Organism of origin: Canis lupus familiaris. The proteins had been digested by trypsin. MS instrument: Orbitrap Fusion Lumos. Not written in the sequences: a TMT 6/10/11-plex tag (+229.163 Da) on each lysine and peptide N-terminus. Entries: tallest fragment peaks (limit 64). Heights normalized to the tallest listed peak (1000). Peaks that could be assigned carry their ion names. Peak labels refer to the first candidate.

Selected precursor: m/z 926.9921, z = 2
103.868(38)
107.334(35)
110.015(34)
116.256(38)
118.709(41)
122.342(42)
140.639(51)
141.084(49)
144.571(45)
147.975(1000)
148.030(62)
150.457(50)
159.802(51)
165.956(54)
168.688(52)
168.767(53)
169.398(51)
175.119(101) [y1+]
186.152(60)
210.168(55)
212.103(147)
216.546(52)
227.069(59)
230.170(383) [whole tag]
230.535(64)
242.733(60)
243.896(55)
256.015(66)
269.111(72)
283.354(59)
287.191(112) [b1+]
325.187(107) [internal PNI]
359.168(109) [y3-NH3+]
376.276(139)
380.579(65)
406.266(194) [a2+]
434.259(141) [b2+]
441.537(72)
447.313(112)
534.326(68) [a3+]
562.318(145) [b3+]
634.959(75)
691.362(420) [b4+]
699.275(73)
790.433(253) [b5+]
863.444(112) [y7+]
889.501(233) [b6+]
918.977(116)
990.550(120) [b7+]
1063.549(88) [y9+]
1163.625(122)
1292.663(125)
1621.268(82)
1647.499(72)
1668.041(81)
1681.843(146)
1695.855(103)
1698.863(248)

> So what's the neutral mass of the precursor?
1851.970 Da, i.e. (m/z − 1.00728) × 2.

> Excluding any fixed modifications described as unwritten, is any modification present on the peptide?
No modification to report.

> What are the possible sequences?
GFQEVVTPNIYNSR (0.99)

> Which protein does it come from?
threonine--tRNA ligase (TARS1, A0A8P0TGA2), residues 368 to 381 (not unique: other genes encoding it, 2).

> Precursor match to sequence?
We calculate m/z 926.9914, so the error is +0.8 ppm.

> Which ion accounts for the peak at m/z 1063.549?
The annotation at m/z 1063.549 is y9+, which stands for the last 9 residues (VTPNIYNSR), charge 1+.

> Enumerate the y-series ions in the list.
y1, y7 and y9.